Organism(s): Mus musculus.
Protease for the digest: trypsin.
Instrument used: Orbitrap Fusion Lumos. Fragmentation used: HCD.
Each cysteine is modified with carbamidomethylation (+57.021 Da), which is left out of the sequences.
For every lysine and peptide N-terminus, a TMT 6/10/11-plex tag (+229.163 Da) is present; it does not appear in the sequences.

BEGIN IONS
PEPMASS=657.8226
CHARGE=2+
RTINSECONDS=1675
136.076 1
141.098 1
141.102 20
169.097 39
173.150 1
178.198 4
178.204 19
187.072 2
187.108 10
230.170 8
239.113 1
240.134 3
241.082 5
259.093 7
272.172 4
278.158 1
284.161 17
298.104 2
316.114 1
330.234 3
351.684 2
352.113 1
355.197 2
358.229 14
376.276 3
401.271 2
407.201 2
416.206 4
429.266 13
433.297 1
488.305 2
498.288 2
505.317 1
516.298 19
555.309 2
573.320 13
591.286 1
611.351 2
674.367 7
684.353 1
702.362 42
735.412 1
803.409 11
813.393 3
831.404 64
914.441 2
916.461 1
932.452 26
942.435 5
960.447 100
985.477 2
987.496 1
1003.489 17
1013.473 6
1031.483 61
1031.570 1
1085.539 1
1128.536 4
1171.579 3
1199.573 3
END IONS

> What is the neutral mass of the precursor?
M = (m/z − 1.00728) × 2 = 1313.631 Da.

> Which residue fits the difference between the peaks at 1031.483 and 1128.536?
The interval measures 97.053 and matches proline (P), residue mass 97.053.

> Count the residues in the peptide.
A total of 11 residues.

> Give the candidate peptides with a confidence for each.
QASGEEEAPAP (99%)

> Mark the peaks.
169.097 [y2-H2O], 187.072 [internal-GE], 187.108 [y2], 230.170 [whole tag], 240.134 [internal-APA], 241.082 [internal-EE-H2O], 259.093 [internal-EE], 284.161 [y3], 298.104 [internal-GEE-H2O], 316.114 [internal-GEE], 330.234 [a1], 355.197 [y4], 358.229 [b1], 401.271 [a2], 429.266 [b2], 488.305 [a3], 498.288 [b3-H2O], 516.298 [b3], 555.309 [b4-H2O], 573.320 [b4], 674.367 [a5], 684.353 [b5-H2O], 702.362 [b5], 803.409 [a6], 813.393 [b6-H2O], 831.404 [b6], 932.452 [a7], 942.435 [b7-H2O], 960.447 [b7], 1003.489 [a8], 1013.473 [b8-H2O], 1031.483 [b8], 1128.536 [b9], 1171.579 [a10], 1199.573 [b10]